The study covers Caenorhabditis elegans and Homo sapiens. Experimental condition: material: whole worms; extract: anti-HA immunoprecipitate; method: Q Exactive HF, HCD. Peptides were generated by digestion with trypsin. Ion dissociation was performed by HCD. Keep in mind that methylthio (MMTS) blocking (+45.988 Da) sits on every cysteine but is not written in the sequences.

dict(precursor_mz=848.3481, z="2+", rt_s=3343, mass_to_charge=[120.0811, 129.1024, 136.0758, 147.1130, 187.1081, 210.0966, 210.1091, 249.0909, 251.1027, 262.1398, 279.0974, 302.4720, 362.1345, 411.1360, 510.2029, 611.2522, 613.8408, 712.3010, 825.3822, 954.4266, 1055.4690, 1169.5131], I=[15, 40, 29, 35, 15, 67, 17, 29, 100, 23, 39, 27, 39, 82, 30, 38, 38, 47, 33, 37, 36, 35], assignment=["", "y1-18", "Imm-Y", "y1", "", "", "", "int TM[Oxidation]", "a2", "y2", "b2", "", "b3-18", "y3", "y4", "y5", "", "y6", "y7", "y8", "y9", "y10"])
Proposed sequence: DYTM[Oxidation]NTELTTVCDK
Confidence: 99%
Chemical formula: C68H110N16O28S3 | Calculated monoisotopic mass: 1694.6838 Da | Explained intensity: 79% | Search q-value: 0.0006 | Protein match: Vitellogenin-2 (vit-2, P05690) | Position in protein: 1089-1102 | Organism: Caenorhabditis elegans | Residues whose order the peaks leave open: D1-Y2, T3-M4